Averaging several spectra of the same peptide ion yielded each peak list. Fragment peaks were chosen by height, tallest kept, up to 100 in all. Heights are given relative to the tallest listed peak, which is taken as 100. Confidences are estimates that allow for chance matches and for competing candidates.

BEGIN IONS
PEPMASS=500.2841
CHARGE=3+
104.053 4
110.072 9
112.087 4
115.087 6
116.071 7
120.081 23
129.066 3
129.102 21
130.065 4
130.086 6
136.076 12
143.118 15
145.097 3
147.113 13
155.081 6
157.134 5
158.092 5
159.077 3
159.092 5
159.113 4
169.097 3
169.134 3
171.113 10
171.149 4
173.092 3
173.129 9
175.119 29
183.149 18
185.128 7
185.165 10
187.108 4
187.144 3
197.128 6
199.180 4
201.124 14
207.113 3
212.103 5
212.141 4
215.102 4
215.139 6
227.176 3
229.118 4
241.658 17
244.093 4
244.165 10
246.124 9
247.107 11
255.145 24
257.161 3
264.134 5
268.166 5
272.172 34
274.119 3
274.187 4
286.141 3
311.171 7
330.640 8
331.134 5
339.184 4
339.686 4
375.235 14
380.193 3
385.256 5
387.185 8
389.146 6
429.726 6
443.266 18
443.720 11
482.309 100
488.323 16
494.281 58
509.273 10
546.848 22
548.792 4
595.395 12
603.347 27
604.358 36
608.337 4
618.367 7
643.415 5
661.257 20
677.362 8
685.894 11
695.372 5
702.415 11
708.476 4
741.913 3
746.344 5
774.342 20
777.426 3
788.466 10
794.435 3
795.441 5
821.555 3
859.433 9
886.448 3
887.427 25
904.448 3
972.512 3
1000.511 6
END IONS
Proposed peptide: QYDDRLLLPIPR
Certainty: very strong
Modifications: none | Theoretical neutral mass: 1497.8304 Da | Matched intensity: 52% | Protein's organism: Escherichia coli
Peak labels: imm R-17 (112.087); imm Y (136.076); y1-17 (158.092); y1 (175.119); int LL-28 (199.180); int LL (227.176); y4^2 (241.658); y2-17 (255.145); a2 (264.134); y2 (272.172); b2-18 (274.119); b5-18^2 (330.640); b5-17^2 (331.134); y3 (385.256); b6-18^2 (387.185); b3-18 (389.146); b7-18^2 (443.720); y4 (482.309); prec-18^3 (494.281); b8^2 (509.273); y9^2 (546.848); b9-18^2 (548.792); y5 (595.395); y10^2 (604.358); b5-17 (661.257); y11^2 (685.894); y6 (708.476); b6-17 (774.342); y7 (821.555); b7-18 (886.448); b7-17 (887.427); b7 (904.448); b8-17 (1000.511)

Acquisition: Sample source (organism): Escherichia coli. The data were collected using HCD fragmentation.